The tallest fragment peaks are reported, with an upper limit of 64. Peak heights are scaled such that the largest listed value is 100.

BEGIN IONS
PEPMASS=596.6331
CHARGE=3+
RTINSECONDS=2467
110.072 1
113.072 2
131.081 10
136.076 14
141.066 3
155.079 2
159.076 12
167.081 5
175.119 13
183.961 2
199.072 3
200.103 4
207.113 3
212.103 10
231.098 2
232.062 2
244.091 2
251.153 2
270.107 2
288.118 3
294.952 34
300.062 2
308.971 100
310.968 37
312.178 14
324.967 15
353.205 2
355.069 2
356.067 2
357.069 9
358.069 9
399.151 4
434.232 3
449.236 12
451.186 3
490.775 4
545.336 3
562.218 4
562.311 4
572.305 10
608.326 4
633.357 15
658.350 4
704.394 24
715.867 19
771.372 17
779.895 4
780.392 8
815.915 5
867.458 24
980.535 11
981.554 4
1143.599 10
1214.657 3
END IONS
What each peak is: 175.12 -> y1 +R; 312.18 -> y2 +H; 449.24 -> y3 +H; 633.36 -> y5 +AI; 704.39 -> y6 +A; 867.46 -> y7 +Y; 434.23 -> y7 2+; 980.54 -> y8 +L; 490.78 -> y8 2+; 1143.60 -> y9 +Y; 572.31 -> y9 2+; 658.35 -> y11 2+ +TA; 715.87 -> y12 2+ +D; 779.90 -> y13 2+ +Q; 159.08 -> b2 +AS; 771.37 -> y13-NH3 2+; 141.07 -> b2-H2O; 212.10 -> b3-H2O; 131.08 -> a2; 200.10 -> internal AQ; 244.09 -> internal QD; 270.11 -> internal DTA-H2O; 288.12 -> internal DTA; 110.07 -> imm. H; 136.08 -> imm. Y
Best hit: ASAQDTAYLYAAIHHR
Reliability: 99%
Alternative assignments: nothing close
Mods: none
Monoisotopic mass: 1786.8751 Da
Mass error: +1.3 ppm
Explained intensity: 47%
Cleavages seen: 12 of 15
Organism: Homo sapiens
Order taken from the database: A1-S2, T6-A7, A12-I13

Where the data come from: Taxonomy: Homo sapiens. The fragments were produced by HCD.